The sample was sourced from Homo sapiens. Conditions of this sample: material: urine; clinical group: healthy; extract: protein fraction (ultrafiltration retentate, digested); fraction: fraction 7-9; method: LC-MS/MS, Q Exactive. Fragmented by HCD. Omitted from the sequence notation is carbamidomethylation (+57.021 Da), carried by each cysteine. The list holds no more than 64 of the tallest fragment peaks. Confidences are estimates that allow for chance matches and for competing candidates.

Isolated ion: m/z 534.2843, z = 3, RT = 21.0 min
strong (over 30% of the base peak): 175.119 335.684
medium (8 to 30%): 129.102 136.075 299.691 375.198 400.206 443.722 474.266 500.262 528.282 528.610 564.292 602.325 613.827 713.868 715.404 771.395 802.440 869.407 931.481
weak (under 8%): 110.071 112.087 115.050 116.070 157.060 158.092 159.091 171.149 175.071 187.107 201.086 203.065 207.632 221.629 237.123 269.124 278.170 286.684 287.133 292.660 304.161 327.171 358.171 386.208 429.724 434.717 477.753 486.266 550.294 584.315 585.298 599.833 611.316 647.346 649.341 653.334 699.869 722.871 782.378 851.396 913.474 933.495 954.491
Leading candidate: RRELDESLQVAER
Chance of being right: 99%
Modified residues: none
Mass error: -1.1 ppm
Share of listed intensity explained: 76%
Backbone bonds with an ion: 11 of 12
Taxon: Homo sapiens
Order not fixed by the main ion series: R2-E3
What each peak is: 335.68 (b5++) | 175.12 (y1) | 931.48 (y8) | 564.29 (b9++) | 474.27 (y4) | 602.33 (y5) | 713.87 (b12++) | 375.20 (y3) | 400.21 (b6++) | 528.61 (prec-NH3+++) | 613.83 (b10++) | 802.44 (y7) | 869.41 (b7-NH3) | 443.72 (b7++) | 500.26 (b8++) | 528.28 (prec-H2O+++) | 715.40 (y6) | 585.30 (y5-NH3) | 221.63 (b3++) | 653.33 (b5-NH3) | 649.34 (b11++) | 722.87 (y12++) | 158.09 (y1-NH3) | 327.17 (b5-NH3++) | 112.09 (Imm-R-NH3) | 782.38 (b6-NH3) | 292.66 (y5-H2O++) | 434.72 (b7-H2O++) | 201.09 (internal AE) | 358.17 (y3-NH3) | 278.17 (b4++) | 913.47 (y8-H2O) | 287.13 (y2-NH3) | 584.32 (y5-H2O) | 304.16 (y2)